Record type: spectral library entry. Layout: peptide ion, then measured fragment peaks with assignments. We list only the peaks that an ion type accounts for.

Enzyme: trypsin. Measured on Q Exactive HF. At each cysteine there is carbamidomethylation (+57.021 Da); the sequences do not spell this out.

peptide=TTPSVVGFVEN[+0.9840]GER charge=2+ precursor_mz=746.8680
1290.64 = 280 "y12", 1193.58 = 226 "y11", 1106.55 = 296 "y10", 1007.48 = 877 "y9",
908.41 = 993 "y8", 851.39 = 162 "y7", 704.32 = 181 "y6", 645.82 = 460 "y12(2+)",
605.25 = 56 "y5", 476.21 = 198 "y4", 383.23 = 257 "internal PSVV", 369.18 = 119 "b4-18",
361.18 = 708 "y3", 304.16 = 52 "y2", 284.16 = 730 "internal PSV", 266.15 = 957 "internal PSV-18",
256.17 = 144 "internal VVG", 185.09 = 747 "b2-18", 175.12 = 568 "y1", 157.10 = 399 "internal VG",
129.10 = 999 "internal VG-28", 120.08 = 929 "F immonium"
Posterior probability: 0.99